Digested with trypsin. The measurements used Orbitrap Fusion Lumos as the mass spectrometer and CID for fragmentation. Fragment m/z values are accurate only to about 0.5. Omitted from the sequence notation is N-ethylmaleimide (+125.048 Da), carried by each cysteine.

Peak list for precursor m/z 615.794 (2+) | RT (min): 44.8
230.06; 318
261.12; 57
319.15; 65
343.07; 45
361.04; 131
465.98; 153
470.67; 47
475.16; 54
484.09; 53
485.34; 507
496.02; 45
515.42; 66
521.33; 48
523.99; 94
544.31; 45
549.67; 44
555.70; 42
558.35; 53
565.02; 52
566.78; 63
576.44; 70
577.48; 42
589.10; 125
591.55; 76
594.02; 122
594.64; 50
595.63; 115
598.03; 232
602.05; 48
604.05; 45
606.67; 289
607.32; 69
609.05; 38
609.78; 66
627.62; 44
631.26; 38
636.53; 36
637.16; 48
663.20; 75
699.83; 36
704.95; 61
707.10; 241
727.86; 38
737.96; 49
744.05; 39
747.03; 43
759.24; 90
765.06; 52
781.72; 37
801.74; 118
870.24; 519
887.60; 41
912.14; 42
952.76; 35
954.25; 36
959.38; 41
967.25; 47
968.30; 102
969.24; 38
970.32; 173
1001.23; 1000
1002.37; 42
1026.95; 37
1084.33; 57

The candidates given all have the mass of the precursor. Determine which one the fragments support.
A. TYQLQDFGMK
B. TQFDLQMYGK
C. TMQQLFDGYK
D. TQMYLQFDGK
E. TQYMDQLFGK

It's D: TQMYLQFDGK. Matching the b and y ions to the spectrum gives 3 for A, 4 for B, 5 for C, 14 for D and 6 for E.

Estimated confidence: firm
Fragment annotation: 230.06 = b2; 319.15 = y3; 343.07 = b3-H2O; 361.04 = b3; 465.98 = y4; 496.02 = a4; 523.99 = b4; 594.02 = y5; 606.67 = parent-H2O++; 637.16 = b5; 707.10 = y6; 765.06 = b6; 870.24 = y7; 912.14 = b7; 1001.23 = y8; 1002.37 = y8 iso1; 1084.33 = b9